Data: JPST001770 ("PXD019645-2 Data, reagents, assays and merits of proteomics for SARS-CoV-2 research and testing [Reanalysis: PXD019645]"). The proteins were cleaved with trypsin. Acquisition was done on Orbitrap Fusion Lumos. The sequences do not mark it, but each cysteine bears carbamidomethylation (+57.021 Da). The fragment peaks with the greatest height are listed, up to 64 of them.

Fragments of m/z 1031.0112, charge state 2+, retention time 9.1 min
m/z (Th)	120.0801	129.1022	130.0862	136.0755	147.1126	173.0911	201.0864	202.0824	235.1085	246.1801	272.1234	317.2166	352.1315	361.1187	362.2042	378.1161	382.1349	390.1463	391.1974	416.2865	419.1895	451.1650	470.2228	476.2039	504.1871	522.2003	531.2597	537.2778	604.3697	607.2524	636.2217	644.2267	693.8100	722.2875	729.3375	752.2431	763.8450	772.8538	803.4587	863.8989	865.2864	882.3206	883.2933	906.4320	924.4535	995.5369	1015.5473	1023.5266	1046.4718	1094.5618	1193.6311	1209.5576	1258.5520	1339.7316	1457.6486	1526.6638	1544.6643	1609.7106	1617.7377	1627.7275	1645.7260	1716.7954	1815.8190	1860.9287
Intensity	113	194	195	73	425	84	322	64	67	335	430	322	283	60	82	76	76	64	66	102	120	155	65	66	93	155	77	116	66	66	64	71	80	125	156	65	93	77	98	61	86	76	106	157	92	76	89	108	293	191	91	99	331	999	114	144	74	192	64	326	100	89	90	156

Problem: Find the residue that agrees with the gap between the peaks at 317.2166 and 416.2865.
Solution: That is a gap of 99.0699, so it matches valine (V) (residue mass 99.0684).

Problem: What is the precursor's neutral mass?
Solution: Using (m/z − 1.00728) × 2, the mass is 2060.008 Da.

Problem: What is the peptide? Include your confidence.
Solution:
1) AEAFGMDPARPDQASTVAVK - 0.99

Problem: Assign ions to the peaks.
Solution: Imm-F (120.0801); y1-H2O (129.1022); y1-NH3 (130.0862); y1 (147.1126); a2 (173.0911); b2 (201.0864); y2 (246.1801); b3 (272.1234); y3 (317.2166); a4 (391.1974); y4 (416.2865); b4 (419.1895); internal-FGMD (451.1650); internal-PARPD (537.2778); y6 (604.3697); b6 (607.2524); b13++ (693.8100); b7 (722.2875); b14++ (729.3375); b15-H2O++ (763.8450); b15++ (772.8538); y8 (803.4587); b17-H2O++ (863.8989); y10 (1015.5473); b10 (1046.4718); b12 (1258.5520); y13 (1339.7316); b14 (1457.6486); b15-H2O (1526.6638); b15 (1544.6643); a16 (1617.7377); b16-H2O (1627.7275); b16 (1645.7260); b18 (1815.8190); y18 (1860.9287)

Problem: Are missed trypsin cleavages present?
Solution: No missed sites.

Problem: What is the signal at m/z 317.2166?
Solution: The ion at m/z 317.2166 is y3, corresponding to the last 3 residues (AVK), charge 1+.

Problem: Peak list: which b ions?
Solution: b2, b3, b4, b6, b7, b10, b12, b13, b14, b15, b16 and b18.

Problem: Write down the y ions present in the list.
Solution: y1, y2, y3, y4, y6, y8, y10, y13 and y18.